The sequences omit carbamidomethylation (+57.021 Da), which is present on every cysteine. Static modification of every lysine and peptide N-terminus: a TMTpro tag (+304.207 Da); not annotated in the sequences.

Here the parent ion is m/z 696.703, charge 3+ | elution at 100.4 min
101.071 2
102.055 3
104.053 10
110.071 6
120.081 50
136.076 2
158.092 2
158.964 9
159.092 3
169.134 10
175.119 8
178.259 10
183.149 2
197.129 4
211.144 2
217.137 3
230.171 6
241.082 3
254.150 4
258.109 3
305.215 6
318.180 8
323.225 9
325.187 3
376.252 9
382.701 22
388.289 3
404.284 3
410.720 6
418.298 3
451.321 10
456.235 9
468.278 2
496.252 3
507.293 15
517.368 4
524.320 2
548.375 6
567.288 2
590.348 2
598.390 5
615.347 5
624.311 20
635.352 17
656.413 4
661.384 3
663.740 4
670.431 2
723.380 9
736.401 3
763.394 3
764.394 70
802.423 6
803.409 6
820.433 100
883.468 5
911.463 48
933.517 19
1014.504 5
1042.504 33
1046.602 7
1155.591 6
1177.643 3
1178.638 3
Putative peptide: AMQEFMILPVGASSFR
Probability correct: 99%
Intensity explained: 77%
Backbone bonds with an ion: 13 of 15
Residues whose order the peaks leave open: S13-F15
Ion assignments:
101.071 2 Imm-Q
102.055 3 Imm-E
104.053 10 Imm-M
110.071 6 ?
120.081 50 Imm-F
136.076 2 ?
158.092 2 y1-NH3
158.964 9 ?
159.092 3 ?
169.134 10 PV-CO internal
175.119 8 y1
178.259 10 ?
183.149 2 LP-CO internal
197.129 4 PV internal
211.144 2 LP internal
217.137 3 ?
230.171 6 ?
241.082 3 ?
254.150 4 PVG internal
258.109 3 QE internal
305.215 6 tag ion
318.180 8 ?
323.225 9 ?
325.187 3 PVGA internal
376.252 9 b1
382.701 22 ?
388.289 3 ?
404.284 3 ?
410.720 6 y8++
418.298 3 ?
451.321 10 ?
456.235 9 ?
468.278 2 ?
496.252 3 y4
507.293 15 b2
517.368 4 ?
524.320 2 ?
548.375 6 ?
567.288 2 y5
590.348 2 ?
598.390 5 ?
615.347 5 ?
624.311 20 y6
635.352 17 b3
656.413 4 ?
661.384 3 ?
663.740 4 ?
670.431 2 ?
723.380 9 y7
736.401 3 a4
763.394 3 ?
764.394 70 b4
802.423 6 y8-H2O
803.409 6 y8-NH3
820.433 100 y8
883.468 5 a5
911.463 48 b5
933.517 19 y9
1014.504 5 a6
1042.504 33 b6
1046.602 7 y10
1155.591 6 b7
1177.643 3 y11
1178.638 3 y11 13C

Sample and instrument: In terms of species, the sample is from Mus musculus. The sample: material: heart. Cleaved with trypsin. Fragment spectra were generated by HCD and measured on Orbitrap Fusion Lumos.